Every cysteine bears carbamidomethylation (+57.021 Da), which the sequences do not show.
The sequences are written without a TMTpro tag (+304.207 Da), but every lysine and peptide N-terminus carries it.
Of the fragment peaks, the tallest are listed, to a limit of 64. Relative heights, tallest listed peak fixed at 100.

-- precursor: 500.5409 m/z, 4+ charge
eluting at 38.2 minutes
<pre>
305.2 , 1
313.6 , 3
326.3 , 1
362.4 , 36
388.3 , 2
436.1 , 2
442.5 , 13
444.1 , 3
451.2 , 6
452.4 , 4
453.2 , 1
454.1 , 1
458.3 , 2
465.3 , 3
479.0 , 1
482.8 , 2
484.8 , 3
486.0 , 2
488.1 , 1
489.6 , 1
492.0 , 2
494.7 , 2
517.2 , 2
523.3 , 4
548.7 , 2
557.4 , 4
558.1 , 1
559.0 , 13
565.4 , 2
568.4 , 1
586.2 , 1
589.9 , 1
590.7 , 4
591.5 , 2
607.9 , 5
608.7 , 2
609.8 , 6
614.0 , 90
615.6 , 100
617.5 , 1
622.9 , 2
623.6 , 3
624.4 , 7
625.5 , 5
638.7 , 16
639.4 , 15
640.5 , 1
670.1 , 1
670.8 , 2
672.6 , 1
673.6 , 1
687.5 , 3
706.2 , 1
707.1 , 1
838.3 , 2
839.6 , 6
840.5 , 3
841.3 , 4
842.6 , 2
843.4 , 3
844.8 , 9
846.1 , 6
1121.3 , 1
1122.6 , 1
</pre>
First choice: RFDYDDKK (high)
Modifications: only the fixed ones
Precursor error: -0.6 ppm
Intensity explained: 20%
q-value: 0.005
Taxon: Mus musculus
Order taken from the database: R1-D3
Assigned peaks: 362.4: b3²⁺; 638.7: y5²⁺; 559.0: b6²⁺; 442.5: y2²⁺; 451.2: y1; 557.4: y4²⁺

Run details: Origin (species): Mus musculus. Conditions of this sample: material: liver; mixed channels: liver from 8 mouse strains (129S1/SvImJ, A/J, C57BL/6J, CAST/EiJ, NOD/ShiLtJ, NZO/HlLtJ, PWK/PhJ, WSB/EiJ). enzyme=trypsin. Fragmentation was carried out by CID, with Orbitrap Eclipse as the instrument. MS2 resolution: low (0.5 m/z tolerance).